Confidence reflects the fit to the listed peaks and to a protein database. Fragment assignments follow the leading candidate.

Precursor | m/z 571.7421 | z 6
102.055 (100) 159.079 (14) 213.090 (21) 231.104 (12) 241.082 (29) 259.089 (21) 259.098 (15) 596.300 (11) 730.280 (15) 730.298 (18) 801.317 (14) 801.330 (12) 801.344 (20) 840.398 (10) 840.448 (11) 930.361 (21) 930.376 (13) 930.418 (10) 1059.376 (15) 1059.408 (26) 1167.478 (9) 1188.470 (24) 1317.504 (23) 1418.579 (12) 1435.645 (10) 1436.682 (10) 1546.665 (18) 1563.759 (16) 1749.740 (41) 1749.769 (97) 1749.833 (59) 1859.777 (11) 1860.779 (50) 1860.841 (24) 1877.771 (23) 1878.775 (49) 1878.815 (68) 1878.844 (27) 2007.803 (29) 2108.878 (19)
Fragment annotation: y4 596.300 | y11 1435.645 | y14 1749.769 | y15 1878.815 | y17 2108.878 | b6 730.298 | b7 801.344 | b8 930.376 | b9 1059.408 | b10 1188.470 | b11 1317.504 | b12 1418.579 | y12-NH3 1546.665 | y15-H2O 1860.841 | a2 159.079 | immonium E 102.055
Interpretation: GEREEEAEEEETEEGEQEQSHNPFHFHR 90%
Mass error: -0.3 ppm; Backbone bonds with an ion: 11 of 27; Neutral mass: 3424.409 Da

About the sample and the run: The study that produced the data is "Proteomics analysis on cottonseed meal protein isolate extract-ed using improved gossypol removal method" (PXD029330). Origin (species): Gossypium hirsutum. The enzyme used for digestion was trypsin. Measured on TripleTOF 6600.